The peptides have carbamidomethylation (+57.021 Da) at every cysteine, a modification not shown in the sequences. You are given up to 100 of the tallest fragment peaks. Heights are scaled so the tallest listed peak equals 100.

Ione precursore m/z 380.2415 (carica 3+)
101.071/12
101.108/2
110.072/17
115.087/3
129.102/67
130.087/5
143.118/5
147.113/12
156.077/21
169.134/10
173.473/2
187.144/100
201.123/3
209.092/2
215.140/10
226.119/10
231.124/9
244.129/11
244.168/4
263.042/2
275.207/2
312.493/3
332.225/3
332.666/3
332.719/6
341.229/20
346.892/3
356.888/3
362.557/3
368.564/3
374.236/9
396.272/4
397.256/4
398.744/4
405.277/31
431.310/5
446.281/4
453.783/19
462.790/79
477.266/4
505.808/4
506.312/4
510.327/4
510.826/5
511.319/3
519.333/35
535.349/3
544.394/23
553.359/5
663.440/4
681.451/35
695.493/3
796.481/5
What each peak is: y1 (147.113); y2 (275.207); y3 (431.310); y4 (544.394); y5 (681.451); y5(2+) (341.229); y6(2+) (405.277); y7(2+) (462.790); y8(2+) (519.333); b2 (215.140); y1-18 (129.102); y1-17 (130.087); y5-17(2+) (332.719); y7-18(2+) (453.783); y8-18(2+) (510.327); a2 (187.144); prec-18(3+) (374.236); internal DK (244.129); internal KHLR (535.349); immonium K (101.108); immonium H (110.072); y8-18(2+) iso1 (510.826)
Best hit: TLDKHLRKK
Reliability: very high, 99%
Mods: none | Chemical formula: C50H91N17O13 | Precursor mass error: +3.9 ppm | Matched intensity: 77% | Cleavages seen: 8 of 8 | Protein: V(D)J recombination-activating protein 1 (RAG1, P15918) | Measured neutral mass: 1137.703 Da | Order not shown by the fragments: none

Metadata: The sample was prepared from Homo sapiens. Experimental condition: strain: SUP-B15; material: cells; extract: HLA class I bound peptides (immunoprecipitation); method: Q Exactive. For these spectra the fragmentation method was HCD.